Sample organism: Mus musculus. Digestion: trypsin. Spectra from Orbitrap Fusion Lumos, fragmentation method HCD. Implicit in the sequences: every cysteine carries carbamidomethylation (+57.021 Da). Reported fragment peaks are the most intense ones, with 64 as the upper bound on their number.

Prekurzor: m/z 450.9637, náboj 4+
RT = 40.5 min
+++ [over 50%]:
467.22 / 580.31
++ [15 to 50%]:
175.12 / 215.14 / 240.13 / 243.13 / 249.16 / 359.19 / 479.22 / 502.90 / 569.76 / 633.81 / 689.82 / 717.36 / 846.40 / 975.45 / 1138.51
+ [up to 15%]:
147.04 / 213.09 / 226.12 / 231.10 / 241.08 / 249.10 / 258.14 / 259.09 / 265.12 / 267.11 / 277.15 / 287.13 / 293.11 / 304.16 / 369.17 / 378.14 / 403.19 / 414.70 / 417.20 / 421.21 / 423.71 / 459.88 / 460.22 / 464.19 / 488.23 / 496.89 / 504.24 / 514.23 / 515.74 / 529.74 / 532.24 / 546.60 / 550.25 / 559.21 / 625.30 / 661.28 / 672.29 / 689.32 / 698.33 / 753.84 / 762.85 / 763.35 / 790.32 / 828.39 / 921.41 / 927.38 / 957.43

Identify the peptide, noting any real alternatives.
  YLEEKYEEHLYER (99%)

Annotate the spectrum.
y1 (175.12), y2 (304.16), y3 (467.22), y4 (580.31), y5 (717.36), y5++ (359.19), y6 (846.40), y6++ (423.71), y7 (975.45), y7++ (488.23), y8 (1138.51), y8++ (569.76), y9++ (633.81), y10++ (698.33), y11++ (762.85), y12+++ (546.60), b2 (277.15), y2-NH3 (287.13), y6-H2O (828.39), y6-H2O++ (414.70), y7-H2O (957.43), y7-H2O++ (479.22), y9-NH3++ (625.30), y10-H2O++ (689.32), y11-H2O++ (753.84), a2 (249.16), int. LE-CO (215.14), int. EE-CO (231.10), int. EK-H2O (240.13), int. EE-H2O (241.08), int. LE (243.13), int. EH-H2O (249.10), int. EK (258.14), int. EE (259.09), int. YE-CO (265.12), int. EH (267.11), int. YE (293.11), int. EKY-H2O (403.19), int. EKY (421.21), int. EEKY (550.25), int. YEEH (559.21), y10-H2O++ iso1 (689.82), y11++ iso1 (763.35)

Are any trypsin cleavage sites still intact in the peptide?
1, namely after K5.

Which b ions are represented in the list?
b2.

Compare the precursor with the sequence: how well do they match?
The calculated value is m/z 450.9664, and the resulting error is -6.1 ppm.

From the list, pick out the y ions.
y1, y2, y3, y4, y5, y6, y7, y8, y9, y10, y11 and y12.